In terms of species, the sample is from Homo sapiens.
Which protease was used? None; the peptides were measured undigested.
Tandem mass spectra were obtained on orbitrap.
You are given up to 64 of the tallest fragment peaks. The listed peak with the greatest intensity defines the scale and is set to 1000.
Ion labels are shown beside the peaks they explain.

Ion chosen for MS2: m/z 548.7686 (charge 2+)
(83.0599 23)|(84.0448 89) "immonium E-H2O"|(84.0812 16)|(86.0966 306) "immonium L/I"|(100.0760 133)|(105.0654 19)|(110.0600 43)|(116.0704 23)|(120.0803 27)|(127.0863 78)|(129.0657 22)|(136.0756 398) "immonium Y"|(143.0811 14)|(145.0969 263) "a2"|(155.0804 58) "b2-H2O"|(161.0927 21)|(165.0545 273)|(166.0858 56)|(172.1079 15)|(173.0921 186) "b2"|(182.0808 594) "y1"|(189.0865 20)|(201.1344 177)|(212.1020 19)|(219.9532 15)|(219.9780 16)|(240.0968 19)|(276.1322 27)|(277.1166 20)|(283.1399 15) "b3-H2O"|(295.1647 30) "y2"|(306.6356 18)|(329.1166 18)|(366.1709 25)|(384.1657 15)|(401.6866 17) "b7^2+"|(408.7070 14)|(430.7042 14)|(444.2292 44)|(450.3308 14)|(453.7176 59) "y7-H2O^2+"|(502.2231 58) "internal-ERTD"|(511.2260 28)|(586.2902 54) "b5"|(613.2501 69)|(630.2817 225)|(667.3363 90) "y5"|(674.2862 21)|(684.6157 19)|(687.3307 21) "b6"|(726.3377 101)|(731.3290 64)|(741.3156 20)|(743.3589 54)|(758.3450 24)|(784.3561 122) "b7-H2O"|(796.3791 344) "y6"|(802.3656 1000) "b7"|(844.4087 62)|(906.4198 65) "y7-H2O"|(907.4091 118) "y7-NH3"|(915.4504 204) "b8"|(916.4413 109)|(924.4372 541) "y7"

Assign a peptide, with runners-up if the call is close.
ATQERTDLY (0.99)

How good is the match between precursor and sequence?
A theoretical m/z of 548.7671 puts the error at +2.7 ppm.

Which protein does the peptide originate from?
Structural maintenance of chromosomes protein 3 (SMC3, Q9UQE7), residues 368 to 376.

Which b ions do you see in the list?
b2, b5, b6, b7 and b8.